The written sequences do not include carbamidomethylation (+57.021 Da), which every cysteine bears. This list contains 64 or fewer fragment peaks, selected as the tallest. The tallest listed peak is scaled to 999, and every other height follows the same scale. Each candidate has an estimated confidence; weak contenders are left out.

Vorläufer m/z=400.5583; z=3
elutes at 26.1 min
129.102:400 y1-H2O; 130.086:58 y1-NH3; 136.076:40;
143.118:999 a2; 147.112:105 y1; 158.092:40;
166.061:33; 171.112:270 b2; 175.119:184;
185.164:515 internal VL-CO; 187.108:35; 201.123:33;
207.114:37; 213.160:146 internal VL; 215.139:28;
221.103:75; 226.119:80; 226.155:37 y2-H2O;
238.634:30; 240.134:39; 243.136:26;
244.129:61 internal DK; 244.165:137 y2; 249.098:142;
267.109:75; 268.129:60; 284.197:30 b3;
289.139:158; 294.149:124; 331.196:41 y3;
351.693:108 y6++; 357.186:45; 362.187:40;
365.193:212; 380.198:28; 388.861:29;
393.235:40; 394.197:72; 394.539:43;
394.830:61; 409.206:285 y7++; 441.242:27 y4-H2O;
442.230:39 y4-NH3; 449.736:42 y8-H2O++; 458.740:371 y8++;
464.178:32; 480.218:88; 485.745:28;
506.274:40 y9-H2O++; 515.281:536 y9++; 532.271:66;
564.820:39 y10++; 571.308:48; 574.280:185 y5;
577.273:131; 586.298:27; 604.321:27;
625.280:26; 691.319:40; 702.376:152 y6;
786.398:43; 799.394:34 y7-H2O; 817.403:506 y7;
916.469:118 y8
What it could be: {"AVLVDKDQSPK": "99%"}
Modifications: none | Precursor mass error: -2.2 ppm | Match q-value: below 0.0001 | Source protein: 3-hydroxyisobutyryl-CoA hydrolase (Hibch, A0A8C2M4P8) | Residues: 347-357 | Organism: Cricetulus griseus | Order taken from the database: D7-Q8

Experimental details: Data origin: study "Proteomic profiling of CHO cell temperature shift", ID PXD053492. organism=Cricetulus griseus. Recorded for this sample: strain: CHO-K1 (monoclonal antibody producing); material: cells; medium: SFM-II; treatment: 37 °C (no shift). Digested with trypsin. MS/MS on Orbitrap Eclipse, fragmentation by HCD.